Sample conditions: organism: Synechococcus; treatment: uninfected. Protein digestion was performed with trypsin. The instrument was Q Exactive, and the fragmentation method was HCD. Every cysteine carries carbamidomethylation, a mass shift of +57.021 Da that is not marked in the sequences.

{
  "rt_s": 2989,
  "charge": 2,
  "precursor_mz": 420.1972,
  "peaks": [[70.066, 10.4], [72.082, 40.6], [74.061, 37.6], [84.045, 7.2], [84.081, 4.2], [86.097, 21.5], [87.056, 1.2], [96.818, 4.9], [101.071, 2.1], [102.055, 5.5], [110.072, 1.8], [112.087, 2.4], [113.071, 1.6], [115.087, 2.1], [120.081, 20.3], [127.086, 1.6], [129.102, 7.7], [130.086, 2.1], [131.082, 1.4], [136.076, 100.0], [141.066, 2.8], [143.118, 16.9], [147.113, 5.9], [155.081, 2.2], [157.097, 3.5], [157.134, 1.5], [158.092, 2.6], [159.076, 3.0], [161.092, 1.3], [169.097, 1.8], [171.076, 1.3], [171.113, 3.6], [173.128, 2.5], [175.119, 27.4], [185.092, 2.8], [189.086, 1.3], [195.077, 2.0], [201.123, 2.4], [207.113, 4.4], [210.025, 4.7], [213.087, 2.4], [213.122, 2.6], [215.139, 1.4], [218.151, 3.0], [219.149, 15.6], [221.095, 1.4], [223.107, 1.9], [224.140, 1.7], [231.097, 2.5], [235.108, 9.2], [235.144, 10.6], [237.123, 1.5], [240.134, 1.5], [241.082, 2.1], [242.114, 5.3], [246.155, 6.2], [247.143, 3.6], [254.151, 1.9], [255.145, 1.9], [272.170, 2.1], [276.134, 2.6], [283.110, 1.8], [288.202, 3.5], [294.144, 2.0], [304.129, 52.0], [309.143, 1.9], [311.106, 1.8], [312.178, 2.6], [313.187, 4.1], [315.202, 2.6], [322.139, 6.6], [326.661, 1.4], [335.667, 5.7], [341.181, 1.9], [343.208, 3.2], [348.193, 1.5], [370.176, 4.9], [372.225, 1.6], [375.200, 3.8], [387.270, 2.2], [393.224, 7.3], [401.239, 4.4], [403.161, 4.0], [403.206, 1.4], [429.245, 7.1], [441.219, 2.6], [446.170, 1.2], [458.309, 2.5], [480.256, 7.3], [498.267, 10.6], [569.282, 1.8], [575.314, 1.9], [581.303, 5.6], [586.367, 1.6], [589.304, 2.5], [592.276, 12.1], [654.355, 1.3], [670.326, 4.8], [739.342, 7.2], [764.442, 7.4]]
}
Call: EETSFAR
Certainty: 90%
Also possible: nothing close
Mods: none
Elemental formula: C35H54N10O14
Error: -2.7 ppm
Neutral mass: 838.380 Da
Explained peaks: immonium T at 74.061, immonium E-H2O at 84.045, a1 at 102.055, immonium R-NH3 at 112.087, immonium F at 120.081, y1-NH3 at 158.092, y1 at 175.119, a2 at 231.097, b2-H2O at 241.082, y2 at 246.155, y3 at 393.224, y4 at 480.256, y5 at 581.303